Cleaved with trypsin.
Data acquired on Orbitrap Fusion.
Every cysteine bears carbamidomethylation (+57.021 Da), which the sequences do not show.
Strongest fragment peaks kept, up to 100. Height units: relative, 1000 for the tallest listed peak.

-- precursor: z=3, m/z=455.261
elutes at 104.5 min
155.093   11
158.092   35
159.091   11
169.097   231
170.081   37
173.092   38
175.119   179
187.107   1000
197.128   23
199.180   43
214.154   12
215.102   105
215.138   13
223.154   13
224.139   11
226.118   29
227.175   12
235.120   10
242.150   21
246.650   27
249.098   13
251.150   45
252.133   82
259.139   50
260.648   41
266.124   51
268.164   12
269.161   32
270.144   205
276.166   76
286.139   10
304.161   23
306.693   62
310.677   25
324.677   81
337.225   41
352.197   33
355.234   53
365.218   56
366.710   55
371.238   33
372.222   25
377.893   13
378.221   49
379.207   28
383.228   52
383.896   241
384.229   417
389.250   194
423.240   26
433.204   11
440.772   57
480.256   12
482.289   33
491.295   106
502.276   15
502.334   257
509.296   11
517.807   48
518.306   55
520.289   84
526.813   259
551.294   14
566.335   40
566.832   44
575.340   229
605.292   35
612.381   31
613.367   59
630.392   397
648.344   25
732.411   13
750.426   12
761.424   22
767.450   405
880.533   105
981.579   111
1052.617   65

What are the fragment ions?
y1 +R: 175.119
y2 +T: 276.166
y3 +L: 389.250
y4 +L: 502.334
y5 +Q: 630.392
y6 +H: 767.450
y6 2+: 384.229
y7 +L: 880.533
y7 2+: 440.772
y8 +T: 981.579
y8 2+: 491.295
y9 +A: 1052.617
y9 2+: 526.813
y10 2+ +P: 575.340
y10 3+: 383.896
b2 +DV: 215.102
y1-NH3: 158.092
y2-NH3: 259.139
y3-H2O: 371.238
y3-NH3: 372.222
y5-H2O: 612.381
y5-NH3: 613.367
y5-H2O 2+: 306.693
y6-NH3: 750.426
y8-H2O 2+: 482.289
y9-H2O 2+: 517.807
y10-H2O 2+: 566.335
a2: 187.107
internal PA: 169.097
internal AT: 173.092
internal VP: 197.128
internal LL-CO: 199.180
internal QL-CO: 214.154
internal TL: 215.138
internal LH-CO: 223.154
internal LL: 227.175
internal QL: 242.150
internal LH: 251.150
internal PAT-H2O: 252.133
internal HQ: 266.124
internal VPA: 268.164
internal PAT: 270.144
internal TLH: 352.197
internal QLL: 355.234
internal LHQ: 379.207
internal PATL: 383.228
internal TLHQ: 480.256
internal PATLH: 520.289
internal PATLHQ: 648.344
y9-H2O 2+ 13C: 518.306
y10-H2O 2+ 13C: 566.832

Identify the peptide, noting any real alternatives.
DVPATLHQLLTR
Probability: 99%
Other possibilities: nothing close